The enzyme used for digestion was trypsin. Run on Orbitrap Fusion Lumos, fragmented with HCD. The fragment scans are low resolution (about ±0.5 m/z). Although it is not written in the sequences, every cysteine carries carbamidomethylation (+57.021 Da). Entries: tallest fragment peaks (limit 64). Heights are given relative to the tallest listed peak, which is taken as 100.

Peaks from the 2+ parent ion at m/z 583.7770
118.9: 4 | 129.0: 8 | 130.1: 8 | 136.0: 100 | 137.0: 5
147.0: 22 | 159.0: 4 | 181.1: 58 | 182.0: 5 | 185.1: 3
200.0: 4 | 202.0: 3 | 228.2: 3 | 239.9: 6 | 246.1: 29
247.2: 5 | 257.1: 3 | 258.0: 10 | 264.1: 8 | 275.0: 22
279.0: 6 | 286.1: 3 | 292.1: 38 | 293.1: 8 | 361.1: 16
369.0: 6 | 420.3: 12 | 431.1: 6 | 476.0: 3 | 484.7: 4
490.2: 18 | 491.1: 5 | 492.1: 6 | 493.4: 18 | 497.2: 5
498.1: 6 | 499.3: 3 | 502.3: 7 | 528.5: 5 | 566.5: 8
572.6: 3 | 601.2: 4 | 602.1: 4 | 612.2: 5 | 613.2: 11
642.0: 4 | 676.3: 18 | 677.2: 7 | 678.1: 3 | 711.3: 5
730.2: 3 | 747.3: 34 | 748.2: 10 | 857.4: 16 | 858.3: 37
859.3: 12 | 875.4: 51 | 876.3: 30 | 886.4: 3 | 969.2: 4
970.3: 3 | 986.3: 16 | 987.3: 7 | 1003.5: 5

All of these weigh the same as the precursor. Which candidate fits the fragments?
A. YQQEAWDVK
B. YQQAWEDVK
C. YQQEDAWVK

Candidate B. A count of matched b and y ions gives 9 for A, 11 for B and 8 for C.

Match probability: 99%
Interpreted peaks: y1-H2O at 129.0; y1-NH3 at 130.1; y1 at 147.0; W immonium at 159.0; y2-H2O at 228.2; y2 at 246.1; a2 at 264.1; b2-NH3 at 275.0; b2 at 292.1; y3 at 361.1; b3 at 420.3; y4 at 490.2; b4 at 491.1; y8-H2O 2+ at 493.4; y8 2+ at 502.3; y5 at 676.3; b5 at 677.2; b5 isotope at 678.1; y6-NH3 at 730.2; y6 at 747.3; y6 isotope at 748.2; y7-H2O at 857.4; y7 at 875.4; y7 isotope at 876.3; y8-NH3 at 986.3; y8-NH3 isotope at 987.3; y8 at 1003.5